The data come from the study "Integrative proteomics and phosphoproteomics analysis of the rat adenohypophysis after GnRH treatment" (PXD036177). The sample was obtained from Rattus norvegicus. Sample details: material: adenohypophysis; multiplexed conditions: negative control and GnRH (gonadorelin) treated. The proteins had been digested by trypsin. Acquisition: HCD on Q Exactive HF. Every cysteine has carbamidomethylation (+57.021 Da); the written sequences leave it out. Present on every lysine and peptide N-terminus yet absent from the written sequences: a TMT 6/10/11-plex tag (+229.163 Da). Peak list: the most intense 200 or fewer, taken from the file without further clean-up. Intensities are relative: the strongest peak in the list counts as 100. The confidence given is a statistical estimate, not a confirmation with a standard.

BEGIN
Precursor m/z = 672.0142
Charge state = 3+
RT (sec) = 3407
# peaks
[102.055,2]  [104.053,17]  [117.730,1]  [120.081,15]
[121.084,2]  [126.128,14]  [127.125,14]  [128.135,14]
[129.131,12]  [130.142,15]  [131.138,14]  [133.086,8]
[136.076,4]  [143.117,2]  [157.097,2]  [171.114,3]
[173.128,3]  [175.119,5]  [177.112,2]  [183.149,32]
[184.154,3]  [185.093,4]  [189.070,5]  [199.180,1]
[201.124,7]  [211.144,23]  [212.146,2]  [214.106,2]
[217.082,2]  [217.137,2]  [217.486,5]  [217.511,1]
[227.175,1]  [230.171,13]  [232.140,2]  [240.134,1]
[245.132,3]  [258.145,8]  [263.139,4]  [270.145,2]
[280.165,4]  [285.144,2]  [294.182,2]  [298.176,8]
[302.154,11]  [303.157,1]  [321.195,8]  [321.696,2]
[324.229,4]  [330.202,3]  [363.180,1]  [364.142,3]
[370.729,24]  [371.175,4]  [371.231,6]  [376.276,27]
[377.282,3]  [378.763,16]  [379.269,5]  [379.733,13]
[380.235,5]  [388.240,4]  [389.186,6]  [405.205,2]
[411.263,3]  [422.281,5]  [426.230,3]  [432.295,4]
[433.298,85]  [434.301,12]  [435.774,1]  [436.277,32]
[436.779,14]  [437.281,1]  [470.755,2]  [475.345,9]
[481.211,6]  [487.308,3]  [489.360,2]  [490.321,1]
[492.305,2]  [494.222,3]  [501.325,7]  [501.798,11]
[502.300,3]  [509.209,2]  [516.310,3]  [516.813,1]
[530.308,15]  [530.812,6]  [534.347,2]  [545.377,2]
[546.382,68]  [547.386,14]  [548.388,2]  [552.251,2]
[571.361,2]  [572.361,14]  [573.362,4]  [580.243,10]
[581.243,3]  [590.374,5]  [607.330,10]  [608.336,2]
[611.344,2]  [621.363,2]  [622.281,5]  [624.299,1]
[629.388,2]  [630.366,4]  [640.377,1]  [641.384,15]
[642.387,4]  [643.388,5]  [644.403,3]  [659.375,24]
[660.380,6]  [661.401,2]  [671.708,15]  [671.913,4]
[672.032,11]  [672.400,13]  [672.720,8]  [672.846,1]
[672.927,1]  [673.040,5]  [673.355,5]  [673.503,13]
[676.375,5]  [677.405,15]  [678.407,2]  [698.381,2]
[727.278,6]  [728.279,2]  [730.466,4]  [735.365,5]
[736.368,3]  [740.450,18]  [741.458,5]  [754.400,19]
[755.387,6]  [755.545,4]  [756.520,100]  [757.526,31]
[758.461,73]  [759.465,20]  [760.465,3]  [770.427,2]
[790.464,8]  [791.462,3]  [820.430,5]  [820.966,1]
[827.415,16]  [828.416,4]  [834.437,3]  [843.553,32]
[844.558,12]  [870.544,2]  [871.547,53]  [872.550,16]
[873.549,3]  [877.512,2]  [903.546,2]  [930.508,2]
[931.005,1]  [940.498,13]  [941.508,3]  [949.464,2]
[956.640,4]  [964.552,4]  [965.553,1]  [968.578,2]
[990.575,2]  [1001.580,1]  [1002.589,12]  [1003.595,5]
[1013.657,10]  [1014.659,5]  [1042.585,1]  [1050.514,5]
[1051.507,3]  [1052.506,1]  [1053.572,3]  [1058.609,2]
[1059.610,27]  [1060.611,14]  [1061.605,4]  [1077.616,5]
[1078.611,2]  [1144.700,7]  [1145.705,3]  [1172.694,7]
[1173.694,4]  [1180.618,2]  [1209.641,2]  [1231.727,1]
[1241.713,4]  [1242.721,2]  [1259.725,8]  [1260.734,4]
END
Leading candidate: YVDFPITDVLQMMGR
Confidence: 90%
Mods: only the fixed ones; Molecular formula: C88[13C]4H145N20[15N]O25S2; Precursor mass error: -2.9 ppm; Intensity explained: 12%; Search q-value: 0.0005; Precursor neutral mass: 2013.021 Da
Ions assigned:
* 104.053 = imm. M
* 120.081 = imm. F
* 121.084 = imm. F M+1
* 126.128 = reporter ion
* 127.125 = reporter ion
* 128.135 = reporter ion
* 129.131 = reporter ion
* 130.142 = reporter ion
* 131.138 = reporter ion
* 136.076 = imm. Y
* 175.119 = y1
* 230.171 = intact tag
* 232.140 = y2
* 363.180 = y3
* 492.305 = b2
* 494.222 = y4
* 607.330 = b3
* 608.336 = b3 M+1
* 622.281 = y5
* 735.365 = y6
* 736.368 = y6 M+1
* 754.400 = b4
* 834.437 = y7
* 949.464 = y8
* 1050.514 = y9
* 1180.618 = b8
Apparently also in the isolation window: SALASVIMGLSPILGK (3+), giving y1 376.276, b2 388.240, y2 433.298, b3 501.325, y3 546.382, b4 572.361, y5 756.520, b6 758.461, y6 843.553, b7 871.547, y7 956.640, b8 1002.589, y8 1013.657, b9 1059.610, y9 1144.700, b10 1172.694, b11 1259.725